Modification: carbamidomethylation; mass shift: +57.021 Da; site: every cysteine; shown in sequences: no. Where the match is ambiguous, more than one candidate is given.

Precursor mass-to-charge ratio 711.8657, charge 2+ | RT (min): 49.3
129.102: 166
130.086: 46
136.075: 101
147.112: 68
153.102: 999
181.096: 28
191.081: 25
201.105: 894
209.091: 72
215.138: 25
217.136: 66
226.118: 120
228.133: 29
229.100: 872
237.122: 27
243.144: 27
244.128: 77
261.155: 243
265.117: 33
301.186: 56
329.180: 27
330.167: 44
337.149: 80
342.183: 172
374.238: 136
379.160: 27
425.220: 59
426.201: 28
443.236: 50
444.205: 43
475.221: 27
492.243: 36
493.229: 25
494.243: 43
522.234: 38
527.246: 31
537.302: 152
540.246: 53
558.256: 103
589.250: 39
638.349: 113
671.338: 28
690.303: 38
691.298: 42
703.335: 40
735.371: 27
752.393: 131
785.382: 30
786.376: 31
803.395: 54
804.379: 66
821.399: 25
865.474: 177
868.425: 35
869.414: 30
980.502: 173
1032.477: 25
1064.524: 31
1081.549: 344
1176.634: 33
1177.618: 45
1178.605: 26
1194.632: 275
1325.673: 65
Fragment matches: 129.102 = y1-H2O | 130.086 = y1-NH3 | 136.075 = immonium Y | 147.112 = y1 | 201.105 = a2 | 215.138 = LT internal | 228.133 = LN internal | 229.100 = b2 | 237.122 = TY-CO internal | 243.144 = y2-H2O | 244.128 = y2-NH3 | 261.155 = y2 | 265.117 = TY internal | 329.180 = LNT internal | 330.167 = LTD internal | 342.183 = b3 | 374.238 = y3 | 379.160 = NTY internal | 425.220 = b4-H2O | 444.205 = TDLN internal | 492.243 = LNTY internal | 537.302 = y4 | 540.246 = b5-H2O | 558.256 = b5 | 638.349 = y5 | 671.338 = b6 | 735.371 = y6-NH3 | 752.393 = y6 | 785.382 = b7 | 865.474 = y7 | 868.425 = b8-H2O | 980.502 = y8 | 1064.524 = y9-NH3 | 1081.549 = y9 | 1194.632 = y10 | 1325.673 = y11
Proposed peptide: PMLTDLNTYLNK
Probability correct: 99%
Next best: n/a
PTMs: none
Precursor mass error: -3.9 ppm
Intensity explained: 69%
Measured neutral mass: 1421.717 Da
Order not fixed by the main ion series: none

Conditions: Taxonomy: Homo sapiens. Digestion: trypsin. The data were collected using HCD fragmentation.